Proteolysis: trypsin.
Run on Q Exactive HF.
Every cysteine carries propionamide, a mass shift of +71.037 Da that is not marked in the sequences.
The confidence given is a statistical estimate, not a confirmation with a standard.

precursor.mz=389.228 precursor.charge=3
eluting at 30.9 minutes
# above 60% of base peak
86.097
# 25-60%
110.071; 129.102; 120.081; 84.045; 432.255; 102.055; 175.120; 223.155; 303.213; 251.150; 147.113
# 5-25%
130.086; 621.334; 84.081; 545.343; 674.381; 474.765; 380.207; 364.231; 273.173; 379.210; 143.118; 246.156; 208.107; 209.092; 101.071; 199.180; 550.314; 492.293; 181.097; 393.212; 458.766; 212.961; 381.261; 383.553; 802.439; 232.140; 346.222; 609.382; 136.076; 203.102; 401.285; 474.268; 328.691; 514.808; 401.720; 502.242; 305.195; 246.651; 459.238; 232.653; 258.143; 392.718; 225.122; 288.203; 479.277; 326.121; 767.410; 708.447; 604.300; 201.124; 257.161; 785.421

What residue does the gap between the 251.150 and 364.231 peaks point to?
Delta = 113.081; match: leucine or isoleucine (L/I) (residue mass 113.084).

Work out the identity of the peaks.
175.120 [y1], 303.213 [y2], 432.255 [y3], 545.343 [y4], 273.173 [y4^2+], 674.381 [y5], 802.439 [y6], 401.720 [y6^2+], 514.808 [y8^2+], 251.150 [b2], 364.231 [b3], 492.293 [b4], 246.651 [b4^2+], 621.334 [b5], 328.691 [y5-H2O^2+], 785.421 [y6-NH3], 392.718 [y6-H2O^2+], 393.212 [y6-NH3^2+], 346.222 [b3-H2O], 604.300 [b5-NH3], 223.155 [a2], 383.553 [p-NH3^3+], 258.143 [int(EK)], 84.045 [Imm-E-H2O], 84.081 [Imm-K-NH3], 86.097 [Imm-L/I], 101.071 [Imm-Q], 102.055 [Imm-E], 110.071 [Imm-H]

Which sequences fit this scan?
HIIQELEKR, 0.99

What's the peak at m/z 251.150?
m/z 251.150 represents b2, namely the first 2 residues (HI), charge 1+.

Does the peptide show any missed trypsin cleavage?
The missed-cleavage count is 1, with no cut after K8.